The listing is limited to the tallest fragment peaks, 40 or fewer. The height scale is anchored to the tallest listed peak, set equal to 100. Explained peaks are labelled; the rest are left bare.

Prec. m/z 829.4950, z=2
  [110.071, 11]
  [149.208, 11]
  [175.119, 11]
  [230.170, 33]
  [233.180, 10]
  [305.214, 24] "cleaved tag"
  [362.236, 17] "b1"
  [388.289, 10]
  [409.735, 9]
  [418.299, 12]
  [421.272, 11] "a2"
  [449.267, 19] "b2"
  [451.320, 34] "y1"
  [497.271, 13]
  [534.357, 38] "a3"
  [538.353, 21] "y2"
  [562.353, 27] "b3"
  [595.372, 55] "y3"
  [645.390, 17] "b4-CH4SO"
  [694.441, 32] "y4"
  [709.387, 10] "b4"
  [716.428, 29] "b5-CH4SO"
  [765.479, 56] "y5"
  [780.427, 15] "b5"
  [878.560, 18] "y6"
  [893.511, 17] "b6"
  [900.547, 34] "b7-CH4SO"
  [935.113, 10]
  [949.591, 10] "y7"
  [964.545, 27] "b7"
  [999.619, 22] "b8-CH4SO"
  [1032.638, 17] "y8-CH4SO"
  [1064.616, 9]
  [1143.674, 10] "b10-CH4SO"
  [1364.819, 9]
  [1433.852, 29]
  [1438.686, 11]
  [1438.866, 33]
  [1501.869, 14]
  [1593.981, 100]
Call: (tmtpro)-GSIM(ox)ALAVGSK(tmtpro) - near certain, 99%
Chemical formula: C60[13C]14H130N14[15N]4O21S | Calculated monoisotopic mass: 1656.9730 Da | Precursor mass error: +1.5 ppm | Explained intensity: 63% | Backbone bonds with an ion: 10 of 10 | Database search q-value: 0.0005 | Protein match: Collagen alpha-3(VI) chain (Col6a3, E9PWQ3) | Protein's organism: Mus musculus

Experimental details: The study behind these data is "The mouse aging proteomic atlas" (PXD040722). The sample originates from Mus musculus. Experimental condition: strain: C57BL/6J; genotype: wild type; mixed in run: ages 6, 15, 24 and 30 months. Protease: trypsin. Instrument for these spectra: Orbitrap Fusion Lumos.